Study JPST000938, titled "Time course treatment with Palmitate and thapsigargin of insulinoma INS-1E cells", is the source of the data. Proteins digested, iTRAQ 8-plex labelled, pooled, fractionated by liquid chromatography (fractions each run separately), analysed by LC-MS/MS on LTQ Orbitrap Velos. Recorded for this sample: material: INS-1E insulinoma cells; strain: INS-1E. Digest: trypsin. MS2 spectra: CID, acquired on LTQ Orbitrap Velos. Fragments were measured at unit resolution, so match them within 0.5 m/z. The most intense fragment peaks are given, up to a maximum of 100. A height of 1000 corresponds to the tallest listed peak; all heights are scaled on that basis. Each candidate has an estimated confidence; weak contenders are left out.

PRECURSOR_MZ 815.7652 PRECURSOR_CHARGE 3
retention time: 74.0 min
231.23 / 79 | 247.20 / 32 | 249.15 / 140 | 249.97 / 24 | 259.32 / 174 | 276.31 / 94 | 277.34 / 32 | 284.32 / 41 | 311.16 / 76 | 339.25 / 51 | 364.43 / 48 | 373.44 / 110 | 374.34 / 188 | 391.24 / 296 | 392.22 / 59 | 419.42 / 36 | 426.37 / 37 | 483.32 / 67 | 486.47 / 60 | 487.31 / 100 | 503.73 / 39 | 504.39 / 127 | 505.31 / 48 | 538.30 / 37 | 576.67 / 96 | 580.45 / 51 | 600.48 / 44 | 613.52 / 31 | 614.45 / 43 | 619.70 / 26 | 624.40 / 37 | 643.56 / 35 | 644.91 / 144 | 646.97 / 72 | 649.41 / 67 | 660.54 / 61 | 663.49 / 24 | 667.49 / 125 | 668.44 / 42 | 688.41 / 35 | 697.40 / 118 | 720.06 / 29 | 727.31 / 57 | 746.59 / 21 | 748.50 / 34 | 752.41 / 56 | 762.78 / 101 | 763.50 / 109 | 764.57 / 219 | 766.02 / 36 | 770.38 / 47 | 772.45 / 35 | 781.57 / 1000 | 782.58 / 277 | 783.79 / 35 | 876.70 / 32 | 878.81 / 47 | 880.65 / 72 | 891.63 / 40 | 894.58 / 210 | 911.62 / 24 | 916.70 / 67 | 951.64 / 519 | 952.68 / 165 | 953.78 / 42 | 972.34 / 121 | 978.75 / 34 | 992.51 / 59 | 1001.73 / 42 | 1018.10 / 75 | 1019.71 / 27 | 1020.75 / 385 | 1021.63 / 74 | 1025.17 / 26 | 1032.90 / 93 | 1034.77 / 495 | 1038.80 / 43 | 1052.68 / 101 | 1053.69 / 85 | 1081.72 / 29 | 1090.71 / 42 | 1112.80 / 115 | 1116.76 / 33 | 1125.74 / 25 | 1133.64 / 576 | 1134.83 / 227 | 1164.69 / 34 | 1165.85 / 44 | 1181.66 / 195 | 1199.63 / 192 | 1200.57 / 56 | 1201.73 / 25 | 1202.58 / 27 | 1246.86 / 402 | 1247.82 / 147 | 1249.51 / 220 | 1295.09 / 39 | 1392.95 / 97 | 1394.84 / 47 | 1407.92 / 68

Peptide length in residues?
Its length is 19 residues.

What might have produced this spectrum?
(+304.21)-SGLTVEELIM(+15.99)TGINYLDTR
Match confidence: very strong

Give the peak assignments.
276.31,y2
391.24,y3
504.39,y4
667.49,y5
781.57,y6
894.58,y7
951.64,y8
1052.68,y9
1199.63,y10
600.48,y10^2
663.49,b4
891.63,b6
1020.75,b7
1133.64,b8
1246.86,b9
697.40,b10^2
259.32,y2-NH3
374.34,y3-NH3
486.47,y4-H2O
487.31,y4-NH3
649.41,y5-H2O
763.50,y6-H2O
764.57,y6-NH3
1181.66,y10-H2O
364.43,a1
505.31,y4 isotope
668.44,y5 isotope
782.58,y6 isotope
952.68,y8 isotope
1021.63,b7 isotope
1053.69,y9 isotope
1134.83,b8 isotope
1200.57,y10 isotope
1247.82,b9 isotope

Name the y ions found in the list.
y2, y3, y4, y5, y6, y7, y8, y9 and y10.

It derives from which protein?
Outer dynein arm-docking complex subunit 4 (Odad4, A6HJ41, Rattus norvegicus), residues 219 to 237.

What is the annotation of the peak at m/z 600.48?
The signal at m/z 600.48 is annotated y10^2: the last 10 residues (MTGINYLDTR), charge 2+.

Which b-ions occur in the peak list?
b4, b6, b7, b8, b9 and b10.